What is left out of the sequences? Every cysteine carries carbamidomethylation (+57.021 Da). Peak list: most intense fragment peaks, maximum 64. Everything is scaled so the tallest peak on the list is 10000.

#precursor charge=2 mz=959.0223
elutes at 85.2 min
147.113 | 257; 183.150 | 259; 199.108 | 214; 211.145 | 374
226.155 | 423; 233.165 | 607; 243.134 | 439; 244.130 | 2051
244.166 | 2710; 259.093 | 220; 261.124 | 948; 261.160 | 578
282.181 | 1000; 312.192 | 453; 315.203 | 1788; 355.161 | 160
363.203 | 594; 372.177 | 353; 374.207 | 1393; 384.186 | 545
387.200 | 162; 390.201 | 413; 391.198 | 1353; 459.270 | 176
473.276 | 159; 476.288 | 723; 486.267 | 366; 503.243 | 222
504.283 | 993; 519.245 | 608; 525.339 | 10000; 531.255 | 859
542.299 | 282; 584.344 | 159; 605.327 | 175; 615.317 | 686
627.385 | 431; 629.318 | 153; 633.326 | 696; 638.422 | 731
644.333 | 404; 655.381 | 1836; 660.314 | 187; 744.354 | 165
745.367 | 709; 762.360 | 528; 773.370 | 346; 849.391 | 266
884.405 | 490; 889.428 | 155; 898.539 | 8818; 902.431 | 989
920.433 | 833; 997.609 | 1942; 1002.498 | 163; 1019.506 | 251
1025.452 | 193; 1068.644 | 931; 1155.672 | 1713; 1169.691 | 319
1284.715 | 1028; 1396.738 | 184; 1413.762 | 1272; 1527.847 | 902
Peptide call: SGVFLEESAVPYIPIAPK
Confidence in the match: 0.99
PTMs: none | Chemical formula: C91H141N19O26 | Monoisotopic mass: 1916.0295 Da | Bond coverage: 13 of 17 | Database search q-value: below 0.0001 | Protein match: DEAD/DEAH box helicase (SMACR_01134, A0A8S8ZM46) | Protein positions: 1604-1621 | Observed mass: 1916.030 Da | Order not fixed by the main ion series: S1-V3, P11-Y12, P14-I15
Marked peaks: 147.113 [y1 +K] | 244.166 [y2 +P] | 315.203 [y3 +A] | 525.339 [y5 +PI] | 638.422 [y6 +I] | 898.539 [y8 +PY] | 997.609 [y9 +V] | 1068.644 [y10 +A] | 1155.672 [y11 +S] | 1284.715 [y12 +E] | 1413.762 [y13 +E] | 244.130 [b3 +SGV] | 391.198 [b4 +F] | 504.283 [b5 +L] | 633.326 [b6 +E] | 762.360 [b7 +E] | 849.391 [b8 +S] | 920.433 [b9 +A] | 1019.506 [b10 +V] | 226.155 [y2-H2O] | 1396.738 [y13-NH3] | 486.267 [b5-H2O] | 615.317 [b6-H2O] | 744.354 [b7-H2O] | 902.431 [b9-H2O] | 363.203 [a4] | 476.288 [a5] | 605.327 [a6] | 183.150 [int(IP-CO)] | 211.145 [int(IP)] | 233.165 [int(FL-CO)] | 243.134 [int(LE)] | 259.093 [int(EE)] | 261.124 [int(PY)] | 261.160 [int(FL)] | 282.181 [int(PIA)] | 372.177 [int(LEE)] | 374.207 [int(PYI)] | 390.201 [int(FLE)] | 473.276 [int(VPYI)] | 519.245 [int(FLEE)] | 584.344 [int(PYIPI)] | 655.381 [int(PYIPIA)]

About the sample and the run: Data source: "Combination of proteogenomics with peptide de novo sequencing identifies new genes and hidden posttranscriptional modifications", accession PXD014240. The sample analysed here came from Sordaria macrospora. Protein cleavage by trypsin.